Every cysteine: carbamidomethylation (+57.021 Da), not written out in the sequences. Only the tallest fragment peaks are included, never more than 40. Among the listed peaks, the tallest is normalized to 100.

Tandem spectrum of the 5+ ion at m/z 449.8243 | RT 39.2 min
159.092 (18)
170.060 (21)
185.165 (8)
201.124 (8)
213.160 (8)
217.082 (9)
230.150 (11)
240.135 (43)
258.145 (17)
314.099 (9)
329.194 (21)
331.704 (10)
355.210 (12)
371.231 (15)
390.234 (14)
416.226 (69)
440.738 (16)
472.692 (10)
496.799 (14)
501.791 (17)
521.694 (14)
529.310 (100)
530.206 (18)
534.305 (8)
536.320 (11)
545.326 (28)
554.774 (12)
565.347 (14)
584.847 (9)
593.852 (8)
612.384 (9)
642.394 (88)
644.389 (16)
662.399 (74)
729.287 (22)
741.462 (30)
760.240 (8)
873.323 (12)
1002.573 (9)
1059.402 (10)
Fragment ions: 355.210 (y3+); 565.347 (y5+); 662.399 (y6+); 331.704 (y6++); 496.799 (y9++); 545.326 (y10++); 593.852 (y11++); 472.692 (b7++); 1059.402 (b8+); 530.206 (b8++); 536.320 (y10-H2O++); 584.847 (y11-H2O++); 159.092 (imm W)
Peptide call: WLHCMTDDPPTTKPPIAHK - strong, 90%
Error: +1.4 ppm
Matched intensity: 28%
Cleavages seen: 7 of 18
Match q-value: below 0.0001
Protein's organism: Cricetulus griseus
Neutral mass: 2244.085 Da
Likely interfering peptide: GTVLLSGPR (2+, m/z 450.27): 258.145 (b3+); 329.194 (y3+); 371.231 (b4+); 416.226 (y4+); 529.310 (y5+); 642.394 (y6+); 741.462 (y7+)

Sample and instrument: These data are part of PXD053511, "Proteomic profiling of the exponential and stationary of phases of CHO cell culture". Source species: Cricetulus griseus. Experimental condition: strain: CHO-K1GS (non-antibody producing); material: cell pellet; medium: CD FortiCHO with 4 mM L-glutamine; treatment: cycloheximide before harvest; dose: 100 µg/ml for 5 min; time: 96 h (exponential phase). The protein sample was treated with trypsin for digestion. Mass spectrometer: Orbitrap Eclipse. Fragmentation method: HCD.